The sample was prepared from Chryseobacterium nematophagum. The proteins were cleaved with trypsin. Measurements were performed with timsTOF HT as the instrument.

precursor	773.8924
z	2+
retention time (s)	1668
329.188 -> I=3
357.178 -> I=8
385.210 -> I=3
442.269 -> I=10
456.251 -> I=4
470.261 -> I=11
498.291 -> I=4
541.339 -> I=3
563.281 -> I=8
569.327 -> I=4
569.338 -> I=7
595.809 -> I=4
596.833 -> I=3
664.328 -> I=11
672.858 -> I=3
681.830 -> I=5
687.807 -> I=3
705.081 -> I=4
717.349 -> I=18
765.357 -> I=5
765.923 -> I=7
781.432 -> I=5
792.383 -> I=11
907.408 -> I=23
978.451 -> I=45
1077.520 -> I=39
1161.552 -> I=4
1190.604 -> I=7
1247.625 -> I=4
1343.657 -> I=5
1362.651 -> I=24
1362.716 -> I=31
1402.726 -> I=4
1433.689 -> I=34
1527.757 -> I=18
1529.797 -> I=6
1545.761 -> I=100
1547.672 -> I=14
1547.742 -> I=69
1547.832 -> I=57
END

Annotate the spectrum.
563.281  y5
664.328  y6 +T
792.383  y7 +Q
907.408  y8 +D
978.451  y9 +A
1077.520  y10 +V
1190.604  y11 +I
595.809  y11^2+
1247.625  y12 +G
1362.651  y13 +N[Deamidated]
681.830  y13^2+
1433.689  y14 +A
717.349  y14^2+
357.178  b4
470.261  b5 +I
569.327  b6 +V
442.269  a5
541.339  a6
385.210  int N[Deamidated]GIV

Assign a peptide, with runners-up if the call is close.
  IAN[Deamidated]GIVADQTASTER (0.99)

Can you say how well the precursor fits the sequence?
A theoretical m/z of 773.8890 puts the error at +4.4 ppm.

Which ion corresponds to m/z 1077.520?
The signal at m/z 1077.520 corresponds to y10, namely the last 10 residues (VADQTASTER), charge 1+.

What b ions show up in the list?
b4, b5 and b6.

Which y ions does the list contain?
y5, y6, y7, y8, y9, y10, y11, y12, y13 and y14.